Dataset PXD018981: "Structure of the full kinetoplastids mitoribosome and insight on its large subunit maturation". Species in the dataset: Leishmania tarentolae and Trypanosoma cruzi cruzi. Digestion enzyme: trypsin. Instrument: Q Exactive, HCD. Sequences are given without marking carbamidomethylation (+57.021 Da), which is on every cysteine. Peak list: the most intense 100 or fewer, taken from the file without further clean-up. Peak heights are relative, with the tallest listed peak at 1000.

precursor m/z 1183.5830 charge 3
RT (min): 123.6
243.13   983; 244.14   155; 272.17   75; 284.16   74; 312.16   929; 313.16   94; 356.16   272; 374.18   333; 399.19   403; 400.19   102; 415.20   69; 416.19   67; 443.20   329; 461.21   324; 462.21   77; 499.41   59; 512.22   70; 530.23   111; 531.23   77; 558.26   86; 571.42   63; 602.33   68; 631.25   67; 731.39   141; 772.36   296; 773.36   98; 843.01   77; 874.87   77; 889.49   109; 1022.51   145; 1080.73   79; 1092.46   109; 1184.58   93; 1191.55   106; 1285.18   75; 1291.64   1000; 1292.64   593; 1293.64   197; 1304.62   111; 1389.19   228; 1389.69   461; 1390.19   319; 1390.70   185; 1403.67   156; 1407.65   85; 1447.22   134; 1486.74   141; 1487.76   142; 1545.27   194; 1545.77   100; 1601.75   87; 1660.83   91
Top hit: ELMSPVDPLGGLAHKDYYRDPATGYAPQYAPR, probability 0.90
Elemental formula: C160H238N42O48S | Theoretical neutral mass: 3547.7194 Da | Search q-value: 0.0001 | Measured neutral mass: 3547.727 Da | Residues whose order the peaks leave open: E1-L2, V6-D7, P8-D16, Y17-D20, P21-T23, G24-A26, P27-A30, P31-R32
Annotation:
ion	m/z
y(2) +PR	272.17
y(6)	731.39
y(9) +GYA	1022.51
y(12) +PAT	1291.64
y(25) 2+	1389.19
b(2) +EL	243.13
b(3) +M	374.18
b(4) +S	461.21
b(5) +P	558.26
b(7) +VD	772.36
b(16)	1660.83
b(3)-H2O	356.16
b(4)-H2O	443.20
int. SPV	284.16
int. PVD	312.16
int. SPVD	399.19
int. MSPV	415.20
b(2) M+1	244.14
int. PVD M+1	313.16
int. SPVD M+1	400.19
b(7) M+1	773.36
y(12) M+1	1292.64
y(12) M+2	1293.64
y(25) 2+ M+1	1389.69
y(25) 2+ M+2	1390.19
y(25) 2+ M+3	1390.70